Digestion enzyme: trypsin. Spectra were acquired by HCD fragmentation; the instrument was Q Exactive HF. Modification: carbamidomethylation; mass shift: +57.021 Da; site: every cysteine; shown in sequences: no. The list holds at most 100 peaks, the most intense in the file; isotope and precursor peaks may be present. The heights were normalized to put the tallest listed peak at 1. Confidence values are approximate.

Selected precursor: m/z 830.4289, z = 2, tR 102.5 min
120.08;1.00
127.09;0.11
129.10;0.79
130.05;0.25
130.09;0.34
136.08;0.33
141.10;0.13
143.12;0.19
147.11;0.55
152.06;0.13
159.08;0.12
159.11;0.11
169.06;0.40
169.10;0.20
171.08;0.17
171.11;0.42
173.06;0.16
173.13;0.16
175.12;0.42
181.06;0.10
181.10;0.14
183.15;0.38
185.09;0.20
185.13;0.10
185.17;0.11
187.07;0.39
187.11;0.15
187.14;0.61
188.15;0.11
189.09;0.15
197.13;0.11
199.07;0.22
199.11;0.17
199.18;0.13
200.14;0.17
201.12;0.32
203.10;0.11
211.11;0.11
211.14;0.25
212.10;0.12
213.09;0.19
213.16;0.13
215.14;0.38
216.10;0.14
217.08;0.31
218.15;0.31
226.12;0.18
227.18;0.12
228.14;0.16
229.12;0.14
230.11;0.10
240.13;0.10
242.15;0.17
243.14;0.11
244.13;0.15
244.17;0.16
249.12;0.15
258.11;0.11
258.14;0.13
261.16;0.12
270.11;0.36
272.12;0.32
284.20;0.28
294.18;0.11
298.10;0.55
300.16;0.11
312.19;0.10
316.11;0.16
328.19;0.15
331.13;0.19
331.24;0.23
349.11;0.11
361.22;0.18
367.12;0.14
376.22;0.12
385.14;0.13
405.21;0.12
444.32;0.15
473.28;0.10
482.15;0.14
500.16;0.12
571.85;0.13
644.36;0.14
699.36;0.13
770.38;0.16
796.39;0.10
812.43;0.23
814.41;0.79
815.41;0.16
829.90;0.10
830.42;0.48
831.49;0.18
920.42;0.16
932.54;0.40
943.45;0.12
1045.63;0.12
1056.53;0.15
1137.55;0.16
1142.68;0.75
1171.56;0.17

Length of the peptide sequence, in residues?
Number of residues: 16.

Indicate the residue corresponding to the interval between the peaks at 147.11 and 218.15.
The step is 71.04; alanine (A) has residue mass 71.04 and matches it.

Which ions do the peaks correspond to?
147.11 -> y1, 218.15 -> y2, 331.24 -> y3, 444.32 -> y4, 932.54 -> y9, 1045.63 -> y10, 1142.68 -> y11, 571.85 -> y11++, 187.07 -> b2, 316.11 -> b3, 129.10 -> y1-H2O, 130.09 -> y1-NH3, 200.14 -> y2-H2O, 201.12 -> y2-NH3, 169.06 -> b2-H2O, 298.10 -> b3-H2O, 385.14 -> b4-H2O, 500.16 -> b5-H2O, 159.08 -> a2, 830.42 -> prec++, 294.18 -> int. PLT-H2O, 312.19 -> int. PLT

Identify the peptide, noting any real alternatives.
EGESDPLTTNTAILAK (99%)

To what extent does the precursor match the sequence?
The error is +4.2 ppm, given a calculated m/z of 830.4254.

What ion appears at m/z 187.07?
Ion: b2. m/z: 187.07. Corresponds to the first 2 residues (EG), charge 1+.

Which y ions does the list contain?
y1, y2, y3, y4, y9, y10 and y11.

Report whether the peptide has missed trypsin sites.
None were missed.